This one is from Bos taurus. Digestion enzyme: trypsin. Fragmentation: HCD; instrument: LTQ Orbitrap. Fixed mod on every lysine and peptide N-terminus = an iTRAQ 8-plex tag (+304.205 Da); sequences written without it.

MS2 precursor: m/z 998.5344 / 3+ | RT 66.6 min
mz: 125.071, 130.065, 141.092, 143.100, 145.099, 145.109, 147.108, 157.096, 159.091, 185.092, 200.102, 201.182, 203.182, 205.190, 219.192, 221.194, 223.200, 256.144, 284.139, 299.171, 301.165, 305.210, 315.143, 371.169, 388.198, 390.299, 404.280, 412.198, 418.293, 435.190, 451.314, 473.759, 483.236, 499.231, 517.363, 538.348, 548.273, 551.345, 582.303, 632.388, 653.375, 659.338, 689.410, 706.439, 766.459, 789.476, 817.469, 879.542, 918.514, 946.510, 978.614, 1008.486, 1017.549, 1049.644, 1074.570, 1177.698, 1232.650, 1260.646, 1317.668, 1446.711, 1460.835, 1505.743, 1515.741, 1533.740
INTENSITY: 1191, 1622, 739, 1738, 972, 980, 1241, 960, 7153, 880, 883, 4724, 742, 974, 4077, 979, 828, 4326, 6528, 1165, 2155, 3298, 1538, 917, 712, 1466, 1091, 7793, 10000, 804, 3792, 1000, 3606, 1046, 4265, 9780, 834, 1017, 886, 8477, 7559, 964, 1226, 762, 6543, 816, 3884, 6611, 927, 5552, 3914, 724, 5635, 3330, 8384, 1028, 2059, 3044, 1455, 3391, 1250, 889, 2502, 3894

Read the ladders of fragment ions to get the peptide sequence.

Neutral precursor mass: 2992.581 Da, from m/z 998.5344 at charge 3+.

y ladder, read from the C-terminal end, beginning with water plus a proton (19.018):
y1 451.314: +432.296 = K(+304.21)
y2 538.348: +87.034 = S
y3 653.375: +115.027 = D
y4 766.459: +113.084 = L/I
y5 879.542: +113.083 = L/I
y6 978.614: +99.072 = V
y7 1049.644: +71.030 = A
y8 1177.698: +128.054 = Q
y10 1460.835: +283.137 = perhaps P + W (order unknown)
Gap between the last y ion and the whole peptide (MH+): 1532.75 = a gap, left open

We read the b series from the N-terminus, starting from a proton (1.007):
b1 418.293: +417.286 = L/I with the terminal +304.21
b2 517.363: +99.070 = V
b3 632.388: +115.025 = D
b4 689.410: +57.022 = G
b5 817.469: +128.059 = Q
b6 946.510: +129.041 = E
b7 1017.549: +71.039 = A
b8 1074.570: +57.021 = G
b9 1260.646: +186.076 = W
b10 1317.668: +57.022 = G
b11 1446.711: +129.043 = E
b12 1533.740: +87.029 = S

Sequence with mass gaps: LVDGQEAGWGES[283.137]QAVLLDSK. Read L as L or I.

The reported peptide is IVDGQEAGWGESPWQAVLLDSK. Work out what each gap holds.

The gap of 283.137 is PW, calculated 283.132.
The whole peptide comes to 2992.576 Da, against 2992.581 measured.

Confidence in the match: very strong
Marked peaks: 451.314 is y1, 538.348 is y2, 653.375 is y3, 766.459 is y4, 879.542 is y5, 978.614 is y6, 1049.644 is y7, 1177.698 is y8, 1460.835 is y10, 418.293 is b1, 517.363 is b2, 632.388 is b3, 689.410 is b4, 817.469 is b5, 946.510 is b6, 1017.549 is b7, 1074.570 is b8, 1260.646 is b9, 1317.668 is b10, 1446.711 is b11, 1533.740 is b12, 1515.741 is b12-H2O, 390.299 is a1, 789.476 is a5, 918.514 is a6, 1232.650 is a9, 1505.743 is a12, 157.096 is int SP-CO, 185.092 is int SP, 200.102 is int QA, 256.144 is int PW-CO, 284.139 is int PW, 299.171 is int QAV, 315.143 is int WQ, 371.169 is int SPW, 412.198 is int PWQ, 483.236 is int PWQA, 499.231 is int SPWQ, 582.303 is int PWQAV, 159.091 is immonium W, 305.210 is tag ion